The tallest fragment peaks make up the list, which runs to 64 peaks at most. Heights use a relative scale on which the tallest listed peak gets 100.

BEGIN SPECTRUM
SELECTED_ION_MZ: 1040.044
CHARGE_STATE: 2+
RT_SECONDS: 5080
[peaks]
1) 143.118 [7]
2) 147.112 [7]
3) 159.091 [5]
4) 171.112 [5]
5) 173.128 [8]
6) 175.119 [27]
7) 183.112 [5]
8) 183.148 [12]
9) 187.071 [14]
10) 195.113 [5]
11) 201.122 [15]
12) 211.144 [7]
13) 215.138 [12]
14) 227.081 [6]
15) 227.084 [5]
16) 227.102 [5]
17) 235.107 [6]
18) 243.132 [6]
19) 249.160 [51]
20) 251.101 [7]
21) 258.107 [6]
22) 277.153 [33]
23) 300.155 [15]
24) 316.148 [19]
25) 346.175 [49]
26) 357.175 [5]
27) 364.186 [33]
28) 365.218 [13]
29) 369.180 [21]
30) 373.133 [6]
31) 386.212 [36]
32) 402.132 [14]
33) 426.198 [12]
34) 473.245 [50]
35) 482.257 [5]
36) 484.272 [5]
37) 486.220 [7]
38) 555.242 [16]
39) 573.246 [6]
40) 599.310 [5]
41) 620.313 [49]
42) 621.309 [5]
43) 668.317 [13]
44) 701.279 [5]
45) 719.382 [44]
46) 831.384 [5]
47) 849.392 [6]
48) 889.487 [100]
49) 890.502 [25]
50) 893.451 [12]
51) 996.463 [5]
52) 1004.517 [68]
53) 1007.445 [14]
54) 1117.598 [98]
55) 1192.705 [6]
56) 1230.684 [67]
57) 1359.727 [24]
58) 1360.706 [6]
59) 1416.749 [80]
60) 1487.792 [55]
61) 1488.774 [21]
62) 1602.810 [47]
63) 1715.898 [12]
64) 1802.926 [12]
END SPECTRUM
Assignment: LYSLDAGEIIN(deam)GLVFSPNR (0.99)
Mods: deamidation on N11
Formula: C94H147N23O30
Theoretical neutral mass: 2078.0684 Da
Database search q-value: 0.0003
From protein: Uncharacterized protein (PHATRDRAFT_28694, B7G365)
Taxon: Phaeodactylum tricornutum
Observed mass: 2078.073 Da
Assigned peaks:
143.118 → int(GL-CO)
171.112 → int(GL)
173.128 → int(SL-CO)
175.119 → y1+
183.112 → int(SL-H2O)
187.071 → int(DA)
201.122 → int(SL)
215.138 → int(EI-CO)
235.107 → int(FS)
243.132 → int(EI)
249.160 → a2+
251.101 → int(YS)
258.107 → int(AGE)
277.153 → b2+
300.155 → int(LDA)
316.148 → int(SLD)
346.175 → b3-H2O+
357.175 → int(LDAG)
364.186 → b3+
373.133 → int(DAGE)
386.212 → y3+
473.245 → y4+
620.313 → y5+
719.382 → y6+
831.384 → b8-H2O+
849.392 → b8+
889.487 → y8+
893.451 → y17-NH3++
1004.517 → y9+
1117.598 → y10+
1230.684 → y11+
1359.727 → y12+
1360.706 → b13+
1416.749 → y13+
1487.792 → y14+
1602.810 → y15+
1715.898 → y16+
1802.926 → y17+

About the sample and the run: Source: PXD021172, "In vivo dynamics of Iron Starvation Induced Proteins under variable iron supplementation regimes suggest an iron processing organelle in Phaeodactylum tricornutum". Origin (species): Phaeodactylum tricornutum. Sample conditions: material: cells. Protease: trypsin. Instrument = Q Exactive Plus.